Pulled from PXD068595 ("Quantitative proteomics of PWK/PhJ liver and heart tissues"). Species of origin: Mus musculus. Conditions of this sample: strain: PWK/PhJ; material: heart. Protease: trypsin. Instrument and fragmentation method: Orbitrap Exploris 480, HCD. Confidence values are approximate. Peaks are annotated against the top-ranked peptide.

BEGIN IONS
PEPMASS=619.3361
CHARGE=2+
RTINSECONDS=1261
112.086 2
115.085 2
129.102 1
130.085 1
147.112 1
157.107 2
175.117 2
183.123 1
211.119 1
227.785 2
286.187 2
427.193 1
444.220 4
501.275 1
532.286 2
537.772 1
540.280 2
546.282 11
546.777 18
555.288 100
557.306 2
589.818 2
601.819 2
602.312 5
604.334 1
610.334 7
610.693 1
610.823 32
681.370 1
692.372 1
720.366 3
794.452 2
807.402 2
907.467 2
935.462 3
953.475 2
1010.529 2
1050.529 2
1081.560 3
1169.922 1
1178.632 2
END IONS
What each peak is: 147.112 (y1 +K) | 681.370 (y5) | 794.452 (y6 +I) | 1010.529 (y8 +SE) | 1081.560 (y9 +A) | 444.220 (b4) | 557.306 (b5 +I) | 720.366 (b6 +Y) | 807.402 (b7 +S) | 935.462 (b8 +Q) | 546.282 (b9++ +R) | 129.102 (y1-H2O) | 130.085 (y1-NH3) | 286.187 (y2-NH3) | 501.275 (y4-NH3) | 532.286 (y9-H2O++) | 211.119 (b2-NH3) | 427.193 (b4-NH3) | 540.280 (b5-NH3) | 537.772 (b9-NH3++) | 692.372 (a6) | 907.467 (a8) | 610.334 (precursor-H2O++) | 610.823 (precursor-NH3++) | 112.086 (imm(R-NH3))
Interpretation: RASEIYSQRK
How sure: near certain, 99%
Modified residues: none
Chemical formula: C52H88N18O17
Calculated mass: 1236.6575 Da
Mass error: +0.1 ppm
Bonds covered: 8 of 9
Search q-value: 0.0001
From protein: Nebulette (Nebl, B7ZCI2)
Precursor neutral mass: 1236.658 Da
Stretches of unproven order: S3-E4